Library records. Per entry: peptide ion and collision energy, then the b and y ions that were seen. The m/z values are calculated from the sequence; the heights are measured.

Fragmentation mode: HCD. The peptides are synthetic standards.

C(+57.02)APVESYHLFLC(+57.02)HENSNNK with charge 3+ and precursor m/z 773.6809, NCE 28
147.113 | 1 y1; 232.075 | 32 b2; 329.128 | 3 b3; 428.196 | 1 b4; 462.231 | 1 y4; 529.242 | 1 b9^2; 558.249 | 2 y9^2; 576.274 | 3 y5;
631.783 | 1 y10^2; 688.325 | 2 y11^2; 705.316 | 2 y6; 756.854 | 4 y12^2; 838.386 | 2 y13^2; 842.375 | 3 y7; 881.902 | 8 y14^2; 946.423 | 21 y15^2;
995.957 | 8 y16^2; 1002.406 | 4 y8; 1044.484 | 100 y17^2; 1080.002 | 1 y18^2; 1115.490 | 3 y9; 1262.558 | 4 y10; 1375.642 | 2 y11; 1512.701 | 1 y12

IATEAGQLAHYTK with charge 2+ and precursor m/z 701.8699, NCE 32
147.113 | 18 y1; 185.128 | 89 b2; 248.160 | 33 y2; 286.176 | 32 b3; 411.224 | 46 y3; 415.219 | 13 b4; 430.735 | 1 y7^2; 459.246 | 6 y8^2;
486.256 | 9 b5; 494.764 | 29 y9^2; 496.762 | 1 b10^2; 543.277 | 3 b6; 548.283 | 60 y4; 559.285 | 19 y10^2; 578.293 | 10 b11^2; 609.809 | 85 y11^2;
619.320 | 54 y5; 628.817 | 1 b12^2; 645.328 | 43 y12^2; 671.336 | 13 b7; 732.404 | 37 y6; 784.420 | 3 b8; 855.457 | 3 b9; 860.462 | 13 y7;
917.484 | 100 y8; 988.521 | 92 y9; 992.516 | 7 b10; 1117.564 | 37 y10; 1155.579 | 5 b11; 1218.611 | 48 y11; 1256.627 | 3 b12; 1289.648 | 16 y12

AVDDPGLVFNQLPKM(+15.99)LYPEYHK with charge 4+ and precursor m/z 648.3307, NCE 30
147.113 | 25 y1; 171.113 | 74 b2; 284.172 | 19 y2; 286.140 | 20 b3; 337.169 | 13 y5^2; 401.167 | 21 b4; 447.235 | 18 y3; 498.219 | 21 b5;
555.241 | 14 b6; 576.278 | 8 y4; 612.808 | 6 y9^2; 641.666 | 3 y15^3; 661.334 | 36 y10^2; 668.325 | 29 b7; 673.330 | 100 y5; 679.361 | 4 y16^3;
717.876 | 10 y11^2; 730.719 | 83 y18^3; 767.393 | 17 b8; 781.905 | 6 y12^2; 821.419 | 5 b15^2; 836.394 | 14 y6; 838.927 | 19 y13^2; 912.461 | 55 y14^2;
949.478 | 8 y7; 961.995 | 37 y15^2; 1018.537 | 9 y16^2; 1047.048 | 13 y17^2; 1095.574 | 10 y18^2; 1321.661 | 9 y10

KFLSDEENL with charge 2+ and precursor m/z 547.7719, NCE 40
132.102 | 100 y1; 246.145 | 26 y2; 276.171 | 23 b2; 389.255 | 65 b3; 476.287 | 24 b4; 591.314 | 79 b5; 720.356 | 63 b6; 849.399 | 33 b7;
963.442 | 11 b8

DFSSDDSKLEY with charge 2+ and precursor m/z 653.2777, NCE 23
182.081 | 60 y1; 263.103 | 68 b2; 311.124 | 7 y2; 350.135 | 23 b3; 424.208 | 3 y3; 437.167 | 2 b4; 441.677 | 1 b8^2; 478.714 | 1 y8^2;
498.219 | 2 b9^2; 522.230 | 16 y9^2; 552.194 | 4 b5; 552.303 | 5 y4; 562.741 | 13 b10^2; 595.764 | 4 y10^2; 639.335 | 11 y5; 667.221 | 3 b6;
754.253 | 2 b7; 754.362 | 13 y6; 869.389 | 25 y7; 882.348 | 9 b8; 956.421 | 45 y8; 995.432 | 24 b9; 1043.453 | 100 y9; 1124.474 | 55 b10

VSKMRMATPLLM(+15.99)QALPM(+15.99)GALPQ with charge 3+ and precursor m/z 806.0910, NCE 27
147.076 | 19 y1; 244.129 | 100 y2; 357.213 | 4 y3; 428.250 | 1 y4; 453.238 | 1 b8^2; 614.849 | 2 b11^2; 688.367 | 1 b12^2; 729.360 | 4 y7;
752.396 | 2 b13^2; 787.914 | 5 b14^2; 804.422 | 1 b7; 842.444 | 5 y8; 844.456 | 10 b15^2; 905.470 | 4 b8; 966.501 | 2 b17^2; 995.011 | 3 b18^2;
1030.530 | 14 b19^2; 1087.072 | 23 b20^2; 1135.598 | 2 b21^2; 1574.822 | 1 b14; 1687.906 | 8 b15

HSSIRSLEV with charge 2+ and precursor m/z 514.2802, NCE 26
118.086 | 3 y1; 225.098 | 42 b2; 247.129 | 2 y2; 312.130 | 2 b3; 391.219 | 10 b7^2; 447.245 | 3 y4; 455.741 | 49 b8^2; 603.346 | 3 y5;
716.430 | 6 y6; 781.432 | 4 b7; 803.462 | 58 y7; 890.494 | 100 y8; 910.474 | 6 b8

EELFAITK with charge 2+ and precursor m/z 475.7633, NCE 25
147.113 | 9 y1; 248.160 | 39 y2; 259.092 | 16 b2; 290.179 | 4 y5^2; 346.721 | 24 y6^2; 361.245 | 27 y3; 372.177 | 2 b3; 411.242 | 1 y7^2;
432.282 | 100 y4; 519.245 | 1 b4; 579.350 | 91 y5; 590.282 | 1 b5; 692.434 | 52 y6; 821.477 | 3 y7

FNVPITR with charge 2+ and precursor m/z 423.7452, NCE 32
175.119 | 10 y1; 243.655 | 9 y4^2; 262.119 | 64 b2; 276.167 | 4 y2; 293.190 | 1 y5^2; 361.187 | 2 b3; 389.251 | 10 y3; 458.240 | 1 b4;
486.303 | 100 y4; 585.372 | 25 y5; 699.415 | 11 y6